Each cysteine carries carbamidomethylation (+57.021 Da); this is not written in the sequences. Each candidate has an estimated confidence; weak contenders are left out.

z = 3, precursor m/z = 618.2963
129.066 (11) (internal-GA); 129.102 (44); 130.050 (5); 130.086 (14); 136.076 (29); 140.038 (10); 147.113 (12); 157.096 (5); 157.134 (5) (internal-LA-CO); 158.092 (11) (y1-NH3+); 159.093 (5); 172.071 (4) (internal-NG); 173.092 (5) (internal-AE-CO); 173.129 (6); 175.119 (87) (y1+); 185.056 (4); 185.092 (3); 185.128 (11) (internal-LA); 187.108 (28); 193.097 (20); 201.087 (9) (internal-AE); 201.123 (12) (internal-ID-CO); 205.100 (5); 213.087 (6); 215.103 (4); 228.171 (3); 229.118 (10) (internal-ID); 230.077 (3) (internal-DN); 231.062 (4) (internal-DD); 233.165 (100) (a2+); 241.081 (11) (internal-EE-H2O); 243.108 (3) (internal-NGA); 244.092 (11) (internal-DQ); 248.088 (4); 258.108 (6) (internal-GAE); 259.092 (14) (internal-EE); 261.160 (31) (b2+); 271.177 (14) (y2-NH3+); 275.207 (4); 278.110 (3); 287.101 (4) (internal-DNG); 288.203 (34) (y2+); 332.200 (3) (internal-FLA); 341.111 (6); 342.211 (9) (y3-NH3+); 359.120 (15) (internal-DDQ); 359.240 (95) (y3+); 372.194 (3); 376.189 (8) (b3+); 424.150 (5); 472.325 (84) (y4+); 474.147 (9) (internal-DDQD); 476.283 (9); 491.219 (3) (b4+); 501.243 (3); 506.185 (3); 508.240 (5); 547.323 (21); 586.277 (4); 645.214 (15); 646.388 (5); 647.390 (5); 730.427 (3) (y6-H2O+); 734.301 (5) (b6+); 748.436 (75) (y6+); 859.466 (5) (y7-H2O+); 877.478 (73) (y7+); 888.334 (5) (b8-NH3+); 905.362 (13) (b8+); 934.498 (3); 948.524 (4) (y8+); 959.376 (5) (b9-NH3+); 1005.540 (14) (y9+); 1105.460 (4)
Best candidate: FIDDQDNGAEEFLALR
Reliability: 99%
Mods: none
Error: +1.7 ppm
Matched intensity: 73%
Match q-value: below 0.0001
Order not fixed by the main ion series: F1-I2, Q5-D6, E11-F12

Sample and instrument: Species of origin: Microbacterium sp. Sample details: strain: HG3. Digestion protease: trypsin. The data come from Q Exactive HF.